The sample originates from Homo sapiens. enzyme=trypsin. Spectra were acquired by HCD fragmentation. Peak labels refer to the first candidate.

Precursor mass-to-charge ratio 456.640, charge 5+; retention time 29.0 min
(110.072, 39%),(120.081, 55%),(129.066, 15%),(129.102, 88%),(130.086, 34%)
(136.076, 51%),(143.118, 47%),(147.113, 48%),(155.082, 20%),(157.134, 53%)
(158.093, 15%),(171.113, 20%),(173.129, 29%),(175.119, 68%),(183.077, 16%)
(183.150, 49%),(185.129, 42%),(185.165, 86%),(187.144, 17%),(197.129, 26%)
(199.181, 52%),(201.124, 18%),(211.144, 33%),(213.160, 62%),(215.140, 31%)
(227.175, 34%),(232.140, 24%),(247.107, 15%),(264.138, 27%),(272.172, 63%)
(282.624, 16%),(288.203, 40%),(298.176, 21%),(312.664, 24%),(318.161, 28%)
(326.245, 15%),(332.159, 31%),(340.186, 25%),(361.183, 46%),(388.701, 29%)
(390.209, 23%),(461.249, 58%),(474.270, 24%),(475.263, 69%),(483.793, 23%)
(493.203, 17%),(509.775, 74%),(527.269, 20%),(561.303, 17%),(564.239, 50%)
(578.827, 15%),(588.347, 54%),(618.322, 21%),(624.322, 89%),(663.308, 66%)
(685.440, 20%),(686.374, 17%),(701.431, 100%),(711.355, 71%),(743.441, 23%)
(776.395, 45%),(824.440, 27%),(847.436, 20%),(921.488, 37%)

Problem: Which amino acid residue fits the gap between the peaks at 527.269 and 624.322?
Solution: Between the peaks lies a gap of 97.053, matching proline (P), for which the residue mass is 97.053.

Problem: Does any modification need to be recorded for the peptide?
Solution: The answer is no.

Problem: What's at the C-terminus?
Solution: R (arginine).

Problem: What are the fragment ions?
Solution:
ion	m/z
imm H	110.07
a2	157.13
y1-NH3	158.09
y1	175.12
b2	185.13
y4 2+	264.14
int. PLS	298.18
y5 2+	312.66
y9 3+	340.19
y3	390.21
y8 2+	461.25
int. PEEH	493.20
y9 2+	509.78
y4	527.27
int. PEEHA	564.24
y5	624.32
int. PEEHAV	663.31
y6	711.36
y7	824.44
b8	847.44
y8	921.49

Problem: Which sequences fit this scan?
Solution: IAPEEHAVLVSDPPLSPHTNR - 99%

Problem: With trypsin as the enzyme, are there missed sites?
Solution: Zero.